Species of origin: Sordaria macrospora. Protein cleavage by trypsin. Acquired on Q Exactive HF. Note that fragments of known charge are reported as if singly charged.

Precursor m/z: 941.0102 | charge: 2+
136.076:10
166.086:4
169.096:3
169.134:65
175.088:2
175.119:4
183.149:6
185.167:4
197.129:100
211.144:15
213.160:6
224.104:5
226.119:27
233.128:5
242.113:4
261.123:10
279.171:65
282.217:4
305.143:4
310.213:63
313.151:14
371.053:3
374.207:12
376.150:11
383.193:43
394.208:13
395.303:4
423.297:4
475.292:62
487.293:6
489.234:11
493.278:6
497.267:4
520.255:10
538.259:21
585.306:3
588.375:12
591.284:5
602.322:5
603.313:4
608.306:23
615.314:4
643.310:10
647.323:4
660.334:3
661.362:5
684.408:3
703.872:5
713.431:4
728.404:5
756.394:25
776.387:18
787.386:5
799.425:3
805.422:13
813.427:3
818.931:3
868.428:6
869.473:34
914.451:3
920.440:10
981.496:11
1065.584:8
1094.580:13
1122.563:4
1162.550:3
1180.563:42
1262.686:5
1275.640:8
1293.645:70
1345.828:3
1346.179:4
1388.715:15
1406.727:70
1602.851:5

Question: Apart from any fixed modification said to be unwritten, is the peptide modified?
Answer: None.

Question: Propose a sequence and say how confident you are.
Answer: GSPAPQPGIDPYILPVIF [0.99]

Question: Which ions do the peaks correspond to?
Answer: b14 (1406.73) | b13 (1293.65) | y2 (279.17) | internal LPV (310.21) | y4 (475.29) | internal PGID (383.19) | b12 (1180.56) | internal PQPGID (608.31) | b6 (538.26) | b14-H2O (1388.72) | b4 (313.15) | b9 (805.42) | internal PAPQ (394.21) | y5 (588.38) | internal PYI (374.21) | internal IDPY (489.23) | internal DPY (376.15) | b10 (920.44) | Y immonium (136.08) | b6-H2O (520.26) | internal PGIDPY (643.31) | b13-H2O (1275.64) | internal PYIL (487.29) | internal PQPGI (493.28) | b3-H2O (224.10) | b16 (1602.85) | internal ILPV (423.30) | y1 (166.09) | b3 (242.11) | b12-H2O (1162.55)